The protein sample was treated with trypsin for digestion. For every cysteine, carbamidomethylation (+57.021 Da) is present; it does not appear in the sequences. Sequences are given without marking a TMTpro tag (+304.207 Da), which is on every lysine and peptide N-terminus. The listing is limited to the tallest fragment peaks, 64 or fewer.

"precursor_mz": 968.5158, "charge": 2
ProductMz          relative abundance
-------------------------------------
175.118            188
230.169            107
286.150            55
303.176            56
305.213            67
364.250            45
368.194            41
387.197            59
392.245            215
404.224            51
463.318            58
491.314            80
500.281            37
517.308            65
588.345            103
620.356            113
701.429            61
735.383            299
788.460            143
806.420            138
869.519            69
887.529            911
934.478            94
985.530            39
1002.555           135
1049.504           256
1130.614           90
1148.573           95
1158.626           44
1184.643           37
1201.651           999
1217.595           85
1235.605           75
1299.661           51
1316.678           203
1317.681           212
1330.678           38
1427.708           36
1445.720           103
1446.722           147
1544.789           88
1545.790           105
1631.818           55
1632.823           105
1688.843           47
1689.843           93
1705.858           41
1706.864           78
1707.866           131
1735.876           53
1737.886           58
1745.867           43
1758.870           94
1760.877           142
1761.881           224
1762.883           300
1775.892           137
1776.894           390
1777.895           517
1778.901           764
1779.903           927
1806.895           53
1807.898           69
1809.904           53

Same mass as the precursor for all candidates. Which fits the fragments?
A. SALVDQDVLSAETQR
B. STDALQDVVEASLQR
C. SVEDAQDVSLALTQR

Answer: C (SVEDAQDVSLALTQR). Series b and y, matched ions: 5 for A, 4 for B and 23 for C.

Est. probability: 99%
Explained peaks:
- 175.118: y1
- 286.150: y2-NH3
- 303.176: y2
- 305.213: intact tag
- 364.250: a1
- 387.197: y3-NH3
- 392.245: b1
- 404.224: y3
- 463.318: a2
- 491.314: b2
- 500.281: y4-NH3
- 517.308: y4
- 588.345: y5
- 620.356: b3
- 701.429: y6
- 735.383: b4
- 788.460: y7
- 806.420: b5
- 869.519: y8-H2O
- 887.529: y8
- 934.478: b6
- 985.530: y9-NH3
- 1002.555: y9
- 1049.504: b7
- 1130.614: y10
- 1148.573: b8
- 1201.651: y11
- 1217.595: b9-H2O
- 1235.605: b9
- 1299.661: y12-NH3
- 1316.678: y12
- 1317.681: y12 13C
- 1330.678: b10-H2O
- 1427.708: y13-H2O
- 1445.720: y13
- 1446.722: y13 13C
- 1544.789: y14
- 1545.790: y14 13C